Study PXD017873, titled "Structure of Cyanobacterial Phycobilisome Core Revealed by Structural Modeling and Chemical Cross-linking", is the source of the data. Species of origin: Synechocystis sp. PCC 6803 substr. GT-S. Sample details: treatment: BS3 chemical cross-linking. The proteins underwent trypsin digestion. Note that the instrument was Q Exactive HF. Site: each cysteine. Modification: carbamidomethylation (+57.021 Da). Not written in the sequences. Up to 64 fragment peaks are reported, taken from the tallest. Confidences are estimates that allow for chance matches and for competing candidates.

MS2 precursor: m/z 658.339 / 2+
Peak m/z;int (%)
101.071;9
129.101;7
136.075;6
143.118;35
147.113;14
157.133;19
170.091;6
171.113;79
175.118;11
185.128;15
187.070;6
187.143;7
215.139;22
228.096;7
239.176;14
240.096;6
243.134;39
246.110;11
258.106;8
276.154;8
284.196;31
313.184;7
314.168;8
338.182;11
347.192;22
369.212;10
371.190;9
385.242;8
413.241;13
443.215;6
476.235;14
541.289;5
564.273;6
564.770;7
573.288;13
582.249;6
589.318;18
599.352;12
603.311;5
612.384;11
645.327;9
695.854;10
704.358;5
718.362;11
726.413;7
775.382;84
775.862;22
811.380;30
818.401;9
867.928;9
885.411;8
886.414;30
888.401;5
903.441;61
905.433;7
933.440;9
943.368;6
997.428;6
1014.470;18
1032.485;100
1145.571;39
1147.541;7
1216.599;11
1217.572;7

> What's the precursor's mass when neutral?
The expression (m/z − 1.00728) × 2 evaluates to 1314.663 Da.

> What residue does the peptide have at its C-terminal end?
K, that is, lysine.

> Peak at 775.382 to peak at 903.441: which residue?
Measured gap 128.059 versus residue mass 128.059: a match to glutamine (Q).

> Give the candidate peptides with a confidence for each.
VAIEQGELEAEK
Match probability: 99%

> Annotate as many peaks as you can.
- y1, 147.113
- y2, 276.154
- y3, 347.192
- y4, 476.235
- y5, 589.318
- y6, 718.362
- y7, 775.382
- y8, 903.441
- y9, 1032.485
- y10, 1145.571
- y10++, 573.288
- y11, 1216.599
- b2, 171.113
- b3, 284.196
- b4, 413.241
- y1-H2O, 129.101
- y8-NH3, 886.414
- y8-H2O++, 443.215
- y9-H2O, 1014.470
- y10-NH3++, 564.770
- a2, 143.118
- a4, 385.242
- internal-AI-CO, 157.133
- internal-AI, 185.128
- internal-GE, 187.070
- internal-IE-CO, 215.139
- internal-EQ-H2O, 240.096
- internal-IE, 243.134
- internal-EQ, 258.106
- internal-AIE, 314.168
- internal-IEQ, 371.190
- immonium Q, 101.071

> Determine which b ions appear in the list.
b2, b3 and b4.

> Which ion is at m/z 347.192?
m/z 347.192: y3, the last 3 residues (AEK), charge 1+.

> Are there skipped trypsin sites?
Zero.